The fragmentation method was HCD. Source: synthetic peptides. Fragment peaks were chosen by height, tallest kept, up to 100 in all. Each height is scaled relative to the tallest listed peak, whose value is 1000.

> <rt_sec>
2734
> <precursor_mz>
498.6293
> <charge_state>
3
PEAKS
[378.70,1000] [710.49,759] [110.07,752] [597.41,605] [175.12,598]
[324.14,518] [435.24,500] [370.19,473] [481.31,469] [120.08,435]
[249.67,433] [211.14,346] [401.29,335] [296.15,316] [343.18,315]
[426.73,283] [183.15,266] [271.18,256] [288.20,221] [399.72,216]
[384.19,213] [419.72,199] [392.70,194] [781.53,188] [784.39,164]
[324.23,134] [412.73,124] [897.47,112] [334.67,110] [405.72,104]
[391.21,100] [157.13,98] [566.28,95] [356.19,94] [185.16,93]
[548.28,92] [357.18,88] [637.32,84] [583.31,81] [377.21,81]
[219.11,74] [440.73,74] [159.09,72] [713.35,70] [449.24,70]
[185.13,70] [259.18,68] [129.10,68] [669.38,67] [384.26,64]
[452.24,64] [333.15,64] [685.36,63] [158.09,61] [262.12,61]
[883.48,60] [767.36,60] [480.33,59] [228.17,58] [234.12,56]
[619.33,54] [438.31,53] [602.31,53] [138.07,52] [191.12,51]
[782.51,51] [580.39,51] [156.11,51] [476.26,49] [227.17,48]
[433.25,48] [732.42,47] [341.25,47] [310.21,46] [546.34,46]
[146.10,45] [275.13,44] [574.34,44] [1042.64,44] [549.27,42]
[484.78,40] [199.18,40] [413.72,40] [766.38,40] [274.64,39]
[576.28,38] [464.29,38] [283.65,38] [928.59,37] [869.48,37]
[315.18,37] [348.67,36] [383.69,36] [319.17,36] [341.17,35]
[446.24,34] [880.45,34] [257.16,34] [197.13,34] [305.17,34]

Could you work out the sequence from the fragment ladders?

With a charge of 3+, the precursor at m/z 498.6293 amounts to 1492.866 Da as a neutral molecule.

Stepping through the y ions from the C-terminus, beginning from water plus a proton (19.018):
y1 175.12: +156.10 = R
y2 288.20: +113.08 = L/I
y3 401.29: +113.09 = L/I
y5 597.41: +196.12 = a gap that could be P + V
y6 710.49: +113.08 = L/I
y7 781.53: +71.04 = A
y8 928.59: +147.06 = F
y9 1042.64: +114.05 = N
Final y -> MH+: 451.23 = a gap that this step does not resolve

Reading from the N-terminal end, the b series starts at a proton (1.007):
b2 324.14: +323.13 = a gap that could be H + W
b3 452.24: +128.10 = K
b4 566.28: +114.04 = N
b5 713.35: +147.07 = F
b6 784.39: +71.04 = A
b7 897.47: +113.08 = L/I

The steps fix (323.13 Da)KNFAL(196.12 Da)LLR, where a mass stands for residues that they leave open. L = Leu or Ile.

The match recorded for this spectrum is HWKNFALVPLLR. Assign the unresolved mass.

- HW: calculated 323.138, observed 323.13
- VP: calculated 196.121, observed 196.12
The whole peptide comes to 1492.867 Da, against 1492.866 measured.

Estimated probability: 0.99
Peak labels: 110.07: H immonium; 120.08: F immonium; 157.13: int(AL-CO); 158.09: y1-NH3; 159.09: W immonium; 175.12: y1; 183.15: int(PL-CO); 185.13: int(AL); 191.12: int(FA-CO); 197.13: int(VP); 199.18: int(LL-CO); 211.14: int(PL); 219.11: int(FA); 227.17: int(LL); 234.12: int(NF-CO); 249.67: y4++; 262.12: int(NF); 271.18: y2-NH3; 274.64: b4-H2O++; 275.13: b4-NH3++; 283.65: b4++; 288.20: y2; 296.15: a2; 310.21: int(LVP); 315.18: int(WK); 324.14: b2; 324.23: int(PLL); 333.15: int(NFA); 348.67: b5-NH3++; 357.18: b5++; 383.69: b6-H2O++; 384.19: b6-NH3++; 384.26: y3-NH3; 392.70: b6++; 401.29: y3; 440.73: b7-NH3++; 446.24: int(NFAL); 449.24: b7++; 452.24: b3; 480.33: y4-H2O; 481.31: y4-NH3; 548.28: b4-H2O; 566.28: b4; 580.39: y5-NH3; 597.41: y5; 685.36: a5; 710.49: y6; 713.35: b5; 766.38: b6-H2O; 767.36: b6-NH3; 781.53: y7; 784.39: b6; 869.48: a7; 880.45: b7-NH3; 897.47: b7; 928.59: y8; 1042.64: y9